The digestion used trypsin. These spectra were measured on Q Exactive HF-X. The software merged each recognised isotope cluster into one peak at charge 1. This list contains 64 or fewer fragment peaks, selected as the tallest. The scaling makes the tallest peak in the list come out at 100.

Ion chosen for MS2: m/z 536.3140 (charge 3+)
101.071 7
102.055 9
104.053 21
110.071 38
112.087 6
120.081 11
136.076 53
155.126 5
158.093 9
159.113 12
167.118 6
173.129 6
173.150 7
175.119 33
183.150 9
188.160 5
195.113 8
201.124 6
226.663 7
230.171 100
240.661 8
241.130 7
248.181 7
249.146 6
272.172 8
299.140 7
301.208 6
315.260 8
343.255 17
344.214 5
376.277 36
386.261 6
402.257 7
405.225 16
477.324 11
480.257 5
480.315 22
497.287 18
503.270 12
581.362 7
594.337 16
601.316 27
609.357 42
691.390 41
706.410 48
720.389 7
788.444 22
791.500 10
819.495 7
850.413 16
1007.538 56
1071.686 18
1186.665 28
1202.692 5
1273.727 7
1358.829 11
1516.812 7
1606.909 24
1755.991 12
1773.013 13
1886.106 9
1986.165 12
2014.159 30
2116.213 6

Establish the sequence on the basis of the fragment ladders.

Charge 3+ and m/z 536.3140 put the neutral mass of the precursor at 1605.920 Da.

y ladder (C-terminus first), start = water + proton (19.018):
y1 175.119: +156.101 = R
y 497.287: +322.168 = a gap, left open
y 594.337: +97.050 = P
y 691.390: +97.053 = P
y 788.444: +97.054 = P
Mass difference, last y ion to MH+: 818.48 = a gap, left open

b ladder (N-terminus first), start = proton (1.007):
b1 343.255: +342.248 = L/I with the terminal +229.16
b2 480.315: +137.060 = H
b3 609.357: +129.042 = E
b4 706.410: +97.053 = P
b5 819.495: +113.085 = L/I

From these steps alone: [TMT6plex]-LHEPLPPP{322.168}R. L = Leu or Ile.

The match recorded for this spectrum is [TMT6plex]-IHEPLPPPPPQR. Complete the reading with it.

322.168 = PPQ (calculated 322.164)
The peptide's calculated mass is 1605.919 Da.

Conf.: 0.99
Marked peaks: y_1 175.119; y_4 497.287; y_4++ 249.146; y_5 594.337; y_6 691.390; y_7 788.444; b_1 343.255; b_2 480.315; b_2++ 240.661; b_3 609.357; b_4 706.410; b_5 819.495; y_1-NH3 158.093; y_4-NH3 480.257; a_1 315.260; a_3 581.362; a_5 791.500; imm. Q 101.071; imm. E 102.055; imm. H 110.071; imm. R-NH3 112.087; intact tag 230.171